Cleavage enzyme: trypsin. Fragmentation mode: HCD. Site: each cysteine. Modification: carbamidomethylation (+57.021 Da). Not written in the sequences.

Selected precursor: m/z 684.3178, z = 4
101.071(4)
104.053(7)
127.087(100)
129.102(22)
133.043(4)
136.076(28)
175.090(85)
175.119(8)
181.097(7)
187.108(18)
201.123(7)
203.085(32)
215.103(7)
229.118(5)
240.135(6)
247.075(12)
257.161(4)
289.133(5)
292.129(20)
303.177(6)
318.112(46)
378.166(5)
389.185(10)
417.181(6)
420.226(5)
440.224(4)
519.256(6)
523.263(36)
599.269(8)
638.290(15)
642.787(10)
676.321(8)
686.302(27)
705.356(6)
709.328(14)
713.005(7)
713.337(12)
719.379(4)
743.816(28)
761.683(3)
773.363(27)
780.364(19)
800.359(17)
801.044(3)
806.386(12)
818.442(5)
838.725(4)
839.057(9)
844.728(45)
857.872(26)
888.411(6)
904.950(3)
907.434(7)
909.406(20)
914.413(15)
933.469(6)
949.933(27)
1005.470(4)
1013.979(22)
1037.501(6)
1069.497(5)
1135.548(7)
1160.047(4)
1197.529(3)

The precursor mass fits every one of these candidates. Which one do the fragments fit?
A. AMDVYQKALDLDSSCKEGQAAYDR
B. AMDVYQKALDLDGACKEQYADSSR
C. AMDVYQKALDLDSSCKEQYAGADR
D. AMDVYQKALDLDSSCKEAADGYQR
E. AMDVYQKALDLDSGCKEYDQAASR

AMDVYQKALDLDSSCKEAADGYQR (D). In terms of matched b and y ions, the counts are 25 for A, 18 for B, 26 for C, 29 for D and 19 for E.

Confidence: 99%
Interpreted peaks:
101.071	Imm-Q
104.053	Imm-M
133.043	Imm-C(cam)
136.076	Imm-Y
175.090	a2
175.119	y1
187.108	int DV-CO
201.123	int LD-CO
203.085	b2
215.103	int DV
229.118	int LD
247.075	int MD
257.161	int QK
289.133	int CK
292.129	int YQ
303.177	y2
318.112	b3
378.166	int DVY
389.185	a4
417.181	b4
420.226	int YQK
519.256	y9^2
523.263	y4
599.269	y10^2
638.290	y5
642.787	y11^2
676.321	y18^3
686.302	y12^2
709.328	y6
743.816	y13^2
773.363	y20^3
780.364	y7
800.359	y14^2
806.386	y21^3
844.728	y22^3
857.872	y15^2
888.411	y23^3
907.434	b8
909.406	y8
914.413	y16^2
949.933	y17^2
1005.470	y18-NH3^2
1013.979	y18^2
1037.501	y9
1069.497	y19-NH3^2
1135.548	b10
1197.529	y10